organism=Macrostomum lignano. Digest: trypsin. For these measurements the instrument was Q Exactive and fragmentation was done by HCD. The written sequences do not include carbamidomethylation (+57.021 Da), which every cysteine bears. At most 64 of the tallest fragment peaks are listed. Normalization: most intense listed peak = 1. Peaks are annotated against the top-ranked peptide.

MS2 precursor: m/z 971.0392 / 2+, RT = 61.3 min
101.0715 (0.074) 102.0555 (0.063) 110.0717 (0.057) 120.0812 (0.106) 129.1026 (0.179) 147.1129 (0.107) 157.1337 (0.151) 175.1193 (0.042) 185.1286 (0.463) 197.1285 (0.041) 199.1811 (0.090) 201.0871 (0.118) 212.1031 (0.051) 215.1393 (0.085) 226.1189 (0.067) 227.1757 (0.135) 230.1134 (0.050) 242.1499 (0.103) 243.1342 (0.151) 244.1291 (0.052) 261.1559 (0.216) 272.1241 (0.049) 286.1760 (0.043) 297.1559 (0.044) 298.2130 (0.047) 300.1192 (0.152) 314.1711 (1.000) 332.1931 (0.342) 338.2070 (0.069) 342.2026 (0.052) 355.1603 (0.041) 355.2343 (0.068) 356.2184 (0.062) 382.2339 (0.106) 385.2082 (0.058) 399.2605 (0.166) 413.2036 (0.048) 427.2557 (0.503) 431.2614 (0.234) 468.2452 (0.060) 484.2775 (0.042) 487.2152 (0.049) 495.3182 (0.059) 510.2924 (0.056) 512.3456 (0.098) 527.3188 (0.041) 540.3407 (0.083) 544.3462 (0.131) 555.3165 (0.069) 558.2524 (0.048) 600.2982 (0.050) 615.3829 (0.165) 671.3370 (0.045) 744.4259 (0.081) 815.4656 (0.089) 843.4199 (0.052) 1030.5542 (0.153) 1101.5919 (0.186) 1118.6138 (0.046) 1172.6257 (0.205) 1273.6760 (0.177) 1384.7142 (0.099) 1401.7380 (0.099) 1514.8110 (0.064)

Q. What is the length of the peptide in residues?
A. 19 residues in total.

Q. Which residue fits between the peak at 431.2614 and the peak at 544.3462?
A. Gap 113.0848: leucine or isoleucine (L/I), residue mass 113.0841.

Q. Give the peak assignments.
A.
m/z 147.11: y1
m/z 261.16: y2
m/z 332.19: y3
m/z 431.26: y4
m/z 544.35: y5
m/z 615.38: y6
m/z 744.43: y7
m/z 815.47: y8
m/z 1030.55: y10
m/z 1101.59: y11
m/z 1172.63: y12
m/z 1273.68: y13
m/z 1401.74: y14
m/z 1514.81: y15
m/z 185.13: b2
m/z 314.17: b3
m/z 427.26: b4
m/z 540.34: b5
m/z 129.10: y1-H2O
m/z 244.13: y2-NH3
m/z 527.32: y5-NH3
m/z 1384.71: y14-NH3
m/z 157.13: a2
m/z 286.18: a3
m/z 399.26: a4
m/z 512.35: a5
m/z 199.18: int(LL-CO)
m/z 201.09: int(AE)
m/z 212.10: int(QT-H2O)
m/z 215.14: int(EL-CO)
m/z 227.18: int(LL)
m/z 230.11: int(QT)
m/z 242.15: int(LQ)
m/z 243.13: int(EL)
m/z 272.12: int(AEA)
m/z 338.21: int(ELL-H2O)
m/z 355.23: int(LLQ)
m/z 356.22: int(ELL)
m/z 385.21: int(AEAL)
m/z 484.28: int(ELLQ)
m/z 101.07: Imm-Q
m/z 102.06: Imm-E

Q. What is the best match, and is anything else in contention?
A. LAELLQTAASQAEALVANK
Reliability: very high, 99%

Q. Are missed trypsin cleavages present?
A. Missed cleavages: none.

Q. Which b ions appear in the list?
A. b2, b3, b4 and b5.

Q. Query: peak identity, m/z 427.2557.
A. m/z 427.2557 is identified as b4, representing the first 4 residues (LAEL), charge 1+.